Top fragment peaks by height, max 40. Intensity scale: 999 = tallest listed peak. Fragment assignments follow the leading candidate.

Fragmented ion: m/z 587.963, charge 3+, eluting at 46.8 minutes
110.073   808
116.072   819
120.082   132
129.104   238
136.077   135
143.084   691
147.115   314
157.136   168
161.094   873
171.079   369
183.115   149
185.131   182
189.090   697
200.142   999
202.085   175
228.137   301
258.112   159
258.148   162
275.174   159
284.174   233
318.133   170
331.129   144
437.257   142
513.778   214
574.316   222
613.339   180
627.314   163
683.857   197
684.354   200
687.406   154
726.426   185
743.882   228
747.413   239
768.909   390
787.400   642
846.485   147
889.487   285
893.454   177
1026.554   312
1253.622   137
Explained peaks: 147.115 = y1, 284.174 = y2, 613.339 = y5, 726.426 = y6, 889.487 = y7, 1026.554 = y8, 513.778 = y8^2, 743.882 = y12^2, 787.400 = y13^2, 189.090 = b2, 129.104 = y1-18, 684.354 = y11-18^2, 171.079 = b2-18, 258.112 = b3-18, 161.094 = a2, 318.133 = internal STE, 110.073 = imm H, 136.077 = imm Y
Candidate: STSTEMVHYLSELHK
Confidence: very high
Modifications: none
Matched intensity: 51%
Cleavages seen: 8 of 14
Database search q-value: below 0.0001
Neutral mass: 1760.867 Da

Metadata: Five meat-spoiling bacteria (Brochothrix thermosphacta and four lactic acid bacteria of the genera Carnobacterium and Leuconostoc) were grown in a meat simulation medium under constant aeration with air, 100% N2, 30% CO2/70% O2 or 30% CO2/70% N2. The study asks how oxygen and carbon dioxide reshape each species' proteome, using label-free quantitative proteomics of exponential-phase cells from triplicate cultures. Sample details: material: bacterial cells; medium: meat simulation medium; time: exponential growth phase. Proteins were proteolysed with trypsin. For these measurements the instrument was Q Exactive HF-X and fragmentation was done by HCD.